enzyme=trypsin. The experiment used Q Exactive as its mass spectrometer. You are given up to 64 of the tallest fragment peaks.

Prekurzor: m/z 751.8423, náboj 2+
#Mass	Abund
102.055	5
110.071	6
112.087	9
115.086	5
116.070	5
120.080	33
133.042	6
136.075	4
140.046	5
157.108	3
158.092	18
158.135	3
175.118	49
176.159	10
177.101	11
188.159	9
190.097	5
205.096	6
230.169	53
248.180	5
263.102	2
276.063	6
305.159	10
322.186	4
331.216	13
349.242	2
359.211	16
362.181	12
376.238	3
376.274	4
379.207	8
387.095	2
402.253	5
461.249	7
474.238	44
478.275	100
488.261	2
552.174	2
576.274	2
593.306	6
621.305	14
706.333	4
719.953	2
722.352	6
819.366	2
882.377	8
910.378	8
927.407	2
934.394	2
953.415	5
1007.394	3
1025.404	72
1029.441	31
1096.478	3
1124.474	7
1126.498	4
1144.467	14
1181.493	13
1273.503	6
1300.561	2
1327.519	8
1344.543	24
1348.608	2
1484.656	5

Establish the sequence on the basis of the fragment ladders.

The precursor m/z of 751.8423 at charge 2+ translates to a neutral mass of 1501.670 Da.

In the y series, reading runs from the C-terminus and begins at water plus a proton (19.018):
y1 175.118: +156.100 = R
y2 322.186: +147.068 = F
y3 379.207: +57.021 = G
y4 478.275: +99.068 = V
y5 593.306: +115.031 = D
y7 882.377: +289.071 = possibly C(+57.02) + E
y8 1029.441: +147.064 = F
y9 1144.467: +115.026 = D
Difference between MH+ and the last y ion: 358.21 = E with the terminal +229.16

In the b series, reading runs from the N-terminus and begins at a proton (1.007):
b1 359.211: +358.204 = E with the terminal +229.16
b2 474.238: +115.027 = D
b3 621.305: +147.067 = F
b5 910.378: +289.073 = possibly C(+57.02) + E
b6 1025.404: +115.026 = D
b7 1124.474: +99.070 = V
b8 1181.493: +57.019 = G
Delta (MH+ - H2O - last b): 303.17 = possibly F + R

Sequence with mass gaps: [TMT6plex]-EDF[gap 289.073]DVGFR.

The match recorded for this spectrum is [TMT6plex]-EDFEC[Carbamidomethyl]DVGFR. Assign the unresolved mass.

EC[Carbamidomethyl] accounts for the 289.073 gap (calc. 289.073).
Its calculated mass is 1501.671 Da, and the precursor gives 1501.670.

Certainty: 98%
Fragment ions: Imm-E = 102.06 | Imm-R-NH3 = 112.09 | Imm-F = 120.08 | Imm-C(cam) = 133.04 | y1-H2O = 157.11 | y1-NH3 = 158.09 | y1 = 175.12 | int(GF-CO) = 177.10 | int(GF) = 205.10 | cleaved tag = 230.17 | int(DF) = 263.10 | int(C[Carbamidomethyl]D) = 276.06 | y2-NH3 = 305.16 | y2 = 322.19 | a1 = 331.22 | b1 = 359.21 | y3-NH3 = 362.18 | y3 = 379.21 | y4-NH3 = 461.25 | b2 = 474.24 | y4 = 478.28 | int(DFEC[Carbamidomethyl]) = 552.17 | y5-NH3 = 576.27 | y5 = 593.31 | b3 = 621.31 | y7 = 882.38 | b5 = 910.38 | b6-H2O = 1007.39 | b6 = 1025.40 | y8 = 1029.44 | a7 = 1096.48 | b7 = 1124.47 | y9 = 1144.47 | b8 = 1181.49